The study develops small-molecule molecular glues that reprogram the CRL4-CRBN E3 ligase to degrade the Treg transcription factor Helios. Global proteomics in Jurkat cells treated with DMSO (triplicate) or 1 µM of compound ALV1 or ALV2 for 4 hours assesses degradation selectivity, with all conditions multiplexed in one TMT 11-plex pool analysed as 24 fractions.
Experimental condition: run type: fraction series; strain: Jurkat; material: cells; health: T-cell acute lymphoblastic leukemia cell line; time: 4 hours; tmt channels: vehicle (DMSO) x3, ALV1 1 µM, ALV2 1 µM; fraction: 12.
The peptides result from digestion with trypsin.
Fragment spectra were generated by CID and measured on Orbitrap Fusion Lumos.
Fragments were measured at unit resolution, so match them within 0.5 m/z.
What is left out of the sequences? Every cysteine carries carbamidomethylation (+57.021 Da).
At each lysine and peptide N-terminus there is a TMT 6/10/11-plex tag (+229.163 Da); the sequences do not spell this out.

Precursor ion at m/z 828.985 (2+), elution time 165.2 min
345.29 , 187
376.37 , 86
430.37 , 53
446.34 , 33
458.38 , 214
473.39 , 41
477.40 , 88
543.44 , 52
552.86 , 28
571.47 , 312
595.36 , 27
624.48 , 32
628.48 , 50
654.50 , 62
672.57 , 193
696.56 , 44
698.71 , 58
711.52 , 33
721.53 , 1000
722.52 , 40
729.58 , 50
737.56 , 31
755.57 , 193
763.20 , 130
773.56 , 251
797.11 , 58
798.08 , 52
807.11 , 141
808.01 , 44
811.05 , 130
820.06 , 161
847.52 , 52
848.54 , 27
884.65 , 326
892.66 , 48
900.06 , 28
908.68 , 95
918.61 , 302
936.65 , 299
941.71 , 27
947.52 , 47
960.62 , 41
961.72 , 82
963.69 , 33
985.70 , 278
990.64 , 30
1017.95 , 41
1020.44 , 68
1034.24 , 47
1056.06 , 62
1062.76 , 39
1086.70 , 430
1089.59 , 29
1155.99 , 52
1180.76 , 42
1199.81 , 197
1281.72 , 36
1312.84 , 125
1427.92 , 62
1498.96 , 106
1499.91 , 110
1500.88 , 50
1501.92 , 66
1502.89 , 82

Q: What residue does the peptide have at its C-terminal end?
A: Lysine, i.e. K.

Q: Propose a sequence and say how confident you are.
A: DLLTTYPFTK
Chance of being right: 99%
Next best: -

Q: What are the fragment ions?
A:
376.37,y_1
477.40,y_2
624.48,y_3
721.53,y_4
884.65,y_5
985.70,y_6
1086.70,y_7
1199.81,y_8
1312.84,y_9
345.29,b_1
458.38,b_2
571.47,b_3
672.57,b_4
773.56,b_5
936.65,b_6
1180.76,b_8
1281.72,b_9
654.50,b_4-18
755.57,b_5-18
918.61,b_6-18
430.37,a_2
543.44,a_3
908.68,a_6
820.06,precursor-18^2+
722.52,y_4 isotope

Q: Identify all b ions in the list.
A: b1, b2, b3, b4, b5, b6, b8 and b9.